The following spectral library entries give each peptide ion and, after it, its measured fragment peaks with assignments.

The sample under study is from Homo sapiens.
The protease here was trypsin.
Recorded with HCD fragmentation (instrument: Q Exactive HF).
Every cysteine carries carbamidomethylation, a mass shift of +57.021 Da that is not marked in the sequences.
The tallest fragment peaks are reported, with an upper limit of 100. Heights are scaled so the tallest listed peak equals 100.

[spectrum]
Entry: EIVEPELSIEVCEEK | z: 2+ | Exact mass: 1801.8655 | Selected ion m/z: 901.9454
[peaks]
100.2719/4%
102.0555/7% a1
104.0534/15%
110.0712/4%
120.0808/4%
126.0549/4%
129.1025/8% y1-18
130.0863/5% y1-17
136.0755/4%
138.0547/4%
141.1027/11%
143.6309/4%
147.1133/9% y1
169.0972/21%
175.1186/4%
197.1276/4%
199.1064/6%
201.1049/5%
201.1236/4%
204.0862/5%
215.1392/34% a2
217.2213/4%
217.2438/4%
225.1228/5% b2-18
227.1030/15%
229.0956/13%
229.1182/12%
243.1340/39% b2
260.1955/5%
282.1271/10%
296.1961/5%
300.1379/30%
303.0937/5%
324.1925/14% b3-18
328.1687/16%
338.1349/4%
340.1872/6% int PEL
342.2036/15% b3
371.2114/22%
373.2831/6%
397.1526/4%
399.2059/20%
442.2121/12%
468.2269/6%
471.2451/5% b4
485.2551/7%
496.2192/5%
508.2743/6%
513.2488/24%
559.3477/6%
565.2276/11% y4
646.8630/15%
664.2986/10% y5
666.8226/16% y11^2+
688.3864/5%
690.3685/4%
703.8871/11%
716.8493/13%
722.3475/4% y12-18^2+
753.4187/8%
759.3899/4%
773.3919/6%
779.3900/5%
793.3359/11% y6
818.9379/4%
825.4490/15%
835.4294/4%
867.4675/10%
893.9805/4%
894.4797/9%
906.4225/7% y7
920.4535/7%
924.5286/6%
981.5383/27%
993.4534/18% y8
1015.5419/22%
1033.5326/9%
1034.4928/4%
1094.6245/10%
1106.5420/12% y9
1146.6196/13%
1147.5704/5%
1195.6694/10%
1235.5894/4% y10
1246.6189/4%
1260.6550/4%
1274.7134/10%
1292.7224/100%
1293.7094/5%
1332.6395/53% y11
1388.7511/4%
1389.7277/4%
1406.7643/50%
1432.6846/4%
1443.6564/4% y12-18
1461.6855/9% y12
1505.8237/11%
1545.7629/4%
1560.7458/4% y13
1636.8704/9%
Reliability: secure

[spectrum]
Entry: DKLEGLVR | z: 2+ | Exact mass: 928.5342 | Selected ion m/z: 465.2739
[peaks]
102.0557/9% immonium E
110.0719/32%
120.0810/30%
120.3951/3%
127.0868/11%
129.1025/100%
129.1137/4% immonium R
130.0866/16%
136.0761/16%
141.1022/10%
143.1179/12%
147.1129/25%
155.0816/11%
157.0974/4%
158.0924/3% y1-17
167.0551/3%
169.0974/8%
171.1125/8%
173.1290/4%
175.1193/30% y1
184.1082/7%
185.1296/3%
197.1277/4%
197.1662/3%
198.0882/6%
209.0928/10%
209.1406/3%
213.0856/4%
214.1548/3%
216.0978/5%
216.3738/11%
216.3999/30%
221.1028/5%
226.1180/38% b2-18
227.1008/3% b2-17
231.0965/3%
237.1368/4%
241.0817/4%
244.1288/24% b2
246.1814/5%
259.0919/4%
269.1224/4%
270.1812/9% int GLV
274.1873/4% y2
280.1400/3%
303.4107/9%
320.1705/3% b6-17^2+
322.1770/3%
339.2028/11% b3-18
340.2471/3%
344.0173/4%
354.1651/3%
357.2118/12% b3
359.2399/6%
360.0286/5%
361.0266/11%
362.0264/28%
363.0214/4%
366.1807/4%
377.1934/7%
387.2704/3% y3
392.1931/4%
393.2490/5%
394.0737/3%
407.7606/8% y7^2+
410.2075/4%
415.2328/4%
425.2117/4%
432.0867/15%
432.5640/3%
444.2910/23% y4
451.2120/16%
453.2443/3%
456.2692/4% precursor-18^2+
456.7535/9%
481.2362/6%
484.2892/3%
487.2979/8%
493.2460/3%
500.7454/3%
520.2540/6%
558.3384/18%
573.3367/58% y5
614.3404/11%
627.2736/7%
629.3742/5%
652.3522/5%
671.4159/8%
686.4203/74% y6
732.4067/5%
758.3997/15%
764.3485/6%
774.3440/7%
815.4297/4%
829.4287/10%
831.4319/4%
912.4880/12%
Reliability: secure

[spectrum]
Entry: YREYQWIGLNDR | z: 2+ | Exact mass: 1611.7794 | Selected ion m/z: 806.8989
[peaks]
107.9675/9%
110.0717/7%
112.0870/6% immonium R-17
115.0873/5%
120.0814/5%
127.0724/7%
129.1028/17%
130.0866/7%
136.0761/27% immonium Y
147.1131/6%
153.3782/5%
158.0922/11% y1-17
159.0914/6% immonium W
175.1194/100% y1
197.6912/5%
199.1810/10%
227.1758/8%
273.1187/10% y2-17
303.1432/25% b2-17
303.3870/11%
303.4279/13%
320.1721/10% b2
387.1622/14% y3-17
404.1876/7% y3
432.1853/12% b3-17
557.2709/7% y5-17
574.2900/23% y5
575.3005/6%
687.3817/12% y6
694.7923/12%
706.2960/6%
721.5029/7%
740.3285/8% b5
789.3808/9%
789.8710/8%
797.8694/6%
798.3862/15% precursor-17^2+
798.8868/17% precursor-17^2+ isotope
873.4598/18% y7
898.3921/5%
926.4226/10% b6
1002.4955/6%
1011.5150/9%
1039.4878/18% b7
1040.5088/9%
1041.4888/6%
1096.5082/6% b8
1164.5728/14% y9
1209.6028/7% b9
1275.5975/6% y10-18
1293.6178/18% y10
1295.6467/8%
1438.6782/36% b11
1456.6967/9%
Reliability: secure

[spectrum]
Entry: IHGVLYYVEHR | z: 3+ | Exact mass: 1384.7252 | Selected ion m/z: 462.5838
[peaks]
101.0717/1%
102.0556/1% immonium E
104.0532/2%
110.0717/11% immonium H
119.0493/2%
120.0812/29%
129.1027/9%
130.0867/2%
136.0760/56% immonium Y
147.1132/5%
149.0453/3%
157.0970/1%
157.1335/2%
159.0924/2%
161.0746/1%
166.0627/3%
166.0865/18%
167.0558/11%
169.0975/1%
173.1288/2%
175.1194/7% y1
181.0976/1%
185.1655/1%
195.0891/2%
201.1240/4%
204.1349/2%
208.6168/2%
217.1532/3%
221.1288/6%
223.0639/3%
223.1560/1% a2
225.0430/3%
234.1230/2%
235.1056/2%
237.1234/1%
245.0772/1%
248.1601/2%
249.1249/1%
251.1503/3% b2
253.0934/6%
278.1537/1%
289.6324/1%
291.1674/3%
294.1564/1% int HGV
301.1296/1%
308.1711/1% b3
312.1784/5% y2
329.1497/4%
341.0184/8%
359.0288/100%
364.1249/2%
382.1362/5%
405.7407/1%
407.2409/3% b4
416.2263/6%
424.8894/1% y10^3+
429.0894/51%
441.2210/7% y3
445.1195/7%
447.1001/2%
454.2295/5%
465.1739/1%
467.2251/1%
495.2190/4%
520.3258/3% b5
525.2678/4%
540.2894/8% y4
552.2473/1%
570.3019/3%
573.3719/1%
578.2575/14%
596.2698/5%
616.3595/1%
634.3436/3%
641.3095/2%
677.3649/6%
683.3900/3% b6
703.3550/5% y5
726.3829/1%
731.3384/2%
733.3665/1%
736.4327/1%
741.3195/3%
745.3801/1%
759.3243/2%
812.4095/1%
846.4489/1% b7
866.4191/2% y6
Reliability: secure

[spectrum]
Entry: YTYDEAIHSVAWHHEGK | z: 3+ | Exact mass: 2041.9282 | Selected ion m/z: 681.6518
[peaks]
101.0714/6%
102.0558/6% immonium E
104.0544/3%
110.0717/22% immonium H
115.0752/3%
119.0498/6%
120.0808/15%
129.1026/25% y1-18
130.0869/5% y1-17
131.1181/3%
136.0760/100% immonium Y
136.0876/6%
145.5377/3%
147.1135/11% y1
153.1036/4%
157.1335/4%
173.1289/14%
175.1196/8%
188.1037/5%
191.1185/10%
192.1023/34%
197.1294/4%
201.0869/6% int EA
201.1241/12%
203.0487/7%
204.1343/9% y2
215.1386/7%
216.0977/6%
216.9542/4%
216.9795/26%
219.1126/7%
225.0433/3%
229.1182/3%
237.1236/56% a2
247.1076/11% b2-18
256.1305/4%
265.1180/20% b2
267.1087/3% int HE
274.1863/5%
279.0981/6% int YD
283.1420/4%
302.1488/4%
303.0962/7%
316.1125/6% int DEA
328.1190/4%
333.1790/4% y3
432.2461/7%
470.2368/13% y4
479.1794/11% int YDEA
501.2755/11%
567.2551/4%
575.3145/6%
581.2753/4% b10-18^2+
585.2837/4% y10-18^2+
585.7502/3%
593.9536/4%
594.2884/11% y10^2+
607.2938/12% y5
608.7705/4%
622.5229/3%
634.3590/4%
650.8314/5% y11^2+
686.8571/4%
729.3349/6%
741.8718/5% y13-18^2+
750.8738/6% y13^2+
751.3770/8% y13^2+ isotope
788.3501/7%
793.3784/7% y6
802.3671/4%
808.3837/16% y14^2+
808.8917/17% y14^2+ isotope
812.4699/5%
821.8929/5%
847.4058/4%
859.4489/6%
862.4581/4%
864.4019/7% y7
867.4133/4%
877.4125/4%
880.9143/6% y15-18^2+
881.4031/7% y15-17^2+
882.4338/4%
889.9178/28% y15^2+
904.4942/5%
920.9601/6%
923.4484/5%
931.4363/6% y16-18^2+
940.4440/17% y16^2+
963.4681/6% y8
1050.5269/21% y9
1129.5098/5%
1149.6191/4%
1172.5613/4%
1187.5781/15% y10
1499.0050/4%
Reliability: secure